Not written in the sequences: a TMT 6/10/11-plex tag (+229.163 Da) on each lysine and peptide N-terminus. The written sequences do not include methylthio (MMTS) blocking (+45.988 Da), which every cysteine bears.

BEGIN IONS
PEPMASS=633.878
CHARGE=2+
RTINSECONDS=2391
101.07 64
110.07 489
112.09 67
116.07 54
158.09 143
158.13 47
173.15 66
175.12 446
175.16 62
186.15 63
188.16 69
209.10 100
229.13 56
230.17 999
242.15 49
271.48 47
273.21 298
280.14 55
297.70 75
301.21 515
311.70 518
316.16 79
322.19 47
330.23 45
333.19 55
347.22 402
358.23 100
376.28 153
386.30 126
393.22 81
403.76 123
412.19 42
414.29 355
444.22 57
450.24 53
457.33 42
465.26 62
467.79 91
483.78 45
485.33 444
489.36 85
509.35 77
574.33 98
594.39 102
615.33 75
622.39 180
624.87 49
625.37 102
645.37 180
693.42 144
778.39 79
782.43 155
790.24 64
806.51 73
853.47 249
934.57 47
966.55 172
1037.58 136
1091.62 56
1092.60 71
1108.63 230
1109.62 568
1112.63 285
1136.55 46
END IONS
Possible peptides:
* ALAHALQSAR, probability 0.99
Mods: only the fixed ones | Bond coverage: 8 of 9 | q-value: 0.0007 | Termini: one end was not made by the enzyme | Residues whose order the peaks leave open: S8-A9
Peaks accounted for: {"y1": 175.12, "y3": 333.19, "y5": 574.33, "y6": 645.37, "y7": 782.43, "y8": 853.47, "y9": 966.55, "y9++": 483.78, "b1": 301.21, "b2": 414.29, "b3": 485.33, "b4": 622.39, "b5": 693.42, "b5++": 347.22, "b6": 806.51, "b6++": 403.76, "b7": 934.57, "b7++": 467.79, "y1-NH3": 158.09, "y2-NH3": 229.13, "y3-NH3": 316.16, "y4-NH3": 444.22, "a1": 273.21, "a2": 386.30, "a3": 457.33, "a4": 594.39, "precursor-H2O++": 624.87, "precursor-NH3++": 625.37, "internal-AH": 209.10, "internal-LQ": 242.15, "internal-AHA": 280.14, "internal-LAH": 322.19, "internal-LAHA": 393.22, "internal-HALQ": 450.24, "imm Q": 101.07, "imm H": 110.07, "imm R-NH3": 112.09, "cleaved tag": 230.17}

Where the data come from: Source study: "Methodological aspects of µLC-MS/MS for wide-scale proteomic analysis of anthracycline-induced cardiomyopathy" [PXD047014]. Sampled organism(s): Oryctolagus cuniculus. Experimental condition: strain: New Zealand White; material: left ventricular myocardium; tmt channels: daunorubicin-treated and saline control, 3 animals each. Protease: trypsin. Acquisition: HCD on Q Exactive.